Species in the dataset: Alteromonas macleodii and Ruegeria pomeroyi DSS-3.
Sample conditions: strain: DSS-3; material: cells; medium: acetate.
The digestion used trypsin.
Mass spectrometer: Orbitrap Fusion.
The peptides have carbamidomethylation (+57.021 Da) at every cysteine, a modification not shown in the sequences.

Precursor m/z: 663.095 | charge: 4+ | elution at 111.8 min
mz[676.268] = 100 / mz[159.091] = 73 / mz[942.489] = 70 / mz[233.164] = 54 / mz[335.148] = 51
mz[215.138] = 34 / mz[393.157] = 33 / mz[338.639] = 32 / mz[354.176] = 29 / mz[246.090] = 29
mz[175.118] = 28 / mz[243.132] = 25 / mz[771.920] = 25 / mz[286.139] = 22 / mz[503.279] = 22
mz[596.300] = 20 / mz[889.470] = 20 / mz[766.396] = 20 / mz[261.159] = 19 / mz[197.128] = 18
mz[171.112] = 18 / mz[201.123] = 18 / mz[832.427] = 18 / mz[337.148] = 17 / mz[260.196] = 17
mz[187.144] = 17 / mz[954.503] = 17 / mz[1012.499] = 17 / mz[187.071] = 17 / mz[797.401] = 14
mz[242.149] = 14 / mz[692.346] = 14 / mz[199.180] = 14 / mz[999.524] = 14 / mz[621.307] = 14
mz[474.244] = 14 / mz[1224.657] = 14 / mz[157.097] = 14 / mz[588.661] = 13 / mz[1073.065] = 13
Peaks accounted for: 175.118 (y1), 233.164 (a2), 261.159 (b2), 393.157 (MNF internal), 474.244 (y4), 596.300 (y15+++), 621.307 (y5), 692.346 (y6), 766.396 (b6), 771.920 (y13++), 942.489 (y16++)
Candidate peptides:
#1 FLMNFLPEDKRPQEVIAFNQGR	90%
Chemical formula: C120H185N33O33S; Monoisotopic mass: 2648.3533 Da; Bond coverage: 8 of 21; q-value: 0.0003; Species: Ruegeria pomeroyi; Precursor neutral mass: 2648.351 Da